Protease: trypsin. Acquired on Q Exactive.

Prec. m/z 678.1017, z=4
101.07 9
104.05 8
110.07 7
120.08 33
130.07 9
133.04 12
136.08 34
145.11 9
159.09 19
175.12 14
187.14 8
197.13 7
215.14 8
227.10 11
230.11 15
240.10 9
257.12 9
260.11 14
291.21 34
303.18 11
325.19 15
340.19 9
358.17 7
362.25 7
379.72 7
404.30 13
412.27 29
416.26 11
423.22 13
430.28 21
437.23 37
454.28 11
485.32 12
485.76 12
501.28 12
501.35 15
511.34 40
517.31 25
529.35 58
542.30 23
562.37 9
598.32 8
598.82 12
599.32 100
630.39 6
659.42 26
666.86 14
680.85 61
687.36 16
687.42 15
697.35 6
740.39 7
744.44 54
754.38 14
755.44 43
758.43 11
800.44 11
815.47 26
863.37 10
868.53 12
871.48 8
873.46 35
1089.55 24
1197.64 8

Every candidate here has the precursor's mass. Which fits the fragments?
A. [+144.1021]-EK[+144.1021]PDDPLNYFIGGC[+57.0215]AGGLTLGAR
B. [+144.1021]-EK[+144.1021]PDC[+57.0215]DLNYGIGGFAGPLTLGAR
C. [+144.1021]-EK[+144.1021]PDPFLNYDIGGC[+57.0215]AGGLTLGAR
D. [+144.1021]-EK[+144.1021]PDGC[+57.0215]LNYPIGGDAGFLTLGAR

Candidate A: [+144.1021]-EK[+144.1021]PDDPLNYFIGGC[+57.0215]AGGLTLGAR.

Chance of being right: 0.99
Annotation:
| m/z | ion |
|---|---|
| 120.08 | imm. F |
| 133.04 | imm. C(cam) |
| 136.08 | imm. Y |
| 145.11 | tag ion |
| 175.12 | y1 |
| 187.14 | int LT-28 |
| 197.13 | int LT-18 |
| 215.14 | int LT |
| 303.18 | y3 |
| 325.19 | int PLN |
| 379.72 | b4^2+ |
| 416.26 | y4 |
| 437.23 | b5^2+ |
| 485.76 | b6^2+ |
| 517.31 | y5 |
| 542.30 | b7^2+ |
| 599.32 | b8^2+ |
| 630.39 | y6 |
| 680.85 | b9^2+ |
| 687.42 | y7 |
| 744.44 | y8 |
| 754.38 | b10^2+ |
| 758.43 | b4 |
| 815.47 | y9 |
| 873.46 | b5 |
| 1089.55 | y12 |
| 1197.64 | b8 |